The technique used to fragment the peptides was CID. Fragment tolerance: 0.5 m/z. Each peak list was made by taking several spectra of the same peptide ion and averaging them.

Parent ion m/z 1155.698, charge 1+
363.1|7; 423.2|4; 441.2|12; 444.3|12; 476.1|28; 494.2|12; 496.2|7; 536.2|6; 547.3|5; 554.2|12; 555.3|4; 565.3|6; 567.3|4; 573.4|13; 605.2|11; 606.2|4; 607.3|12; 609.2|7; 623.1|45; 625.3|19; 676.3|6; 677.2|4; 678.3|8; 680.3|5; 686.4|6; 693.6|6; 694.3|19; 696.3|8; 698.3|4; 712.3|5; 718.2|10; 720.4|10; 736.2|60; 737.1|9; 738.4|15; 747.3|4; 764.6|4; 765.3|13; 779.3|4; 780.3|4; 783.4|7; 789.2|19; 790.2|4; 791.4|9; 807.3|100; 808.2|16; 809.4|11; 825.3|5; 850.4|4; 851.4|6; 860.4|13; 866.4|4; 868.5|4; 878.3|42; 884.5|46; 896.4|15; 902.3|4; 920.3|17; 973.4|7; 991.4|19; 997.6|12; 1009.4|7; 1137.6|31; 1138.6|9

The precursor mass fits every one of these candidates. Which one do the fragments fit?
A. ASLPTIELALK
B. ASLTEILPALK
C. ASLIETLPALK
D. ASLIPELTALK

Choice A (ASLPTIELALK).

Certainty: 99%
What each peak is:
m/z 444.3: y4
m/z 565.3: b6-H2O
m/z 573.4: y5
m/z 686.4: y6
m/z 694.3: b7-H2O
m/z 807.3: b8-H2O
m/z 808.2: b8-H2O isotope
m/z 878.3: b9-H2O
m/z 884.5: y8
m/z 896.4: b9
m/z 997.6: y9
m/z 1137.6: prec-H2O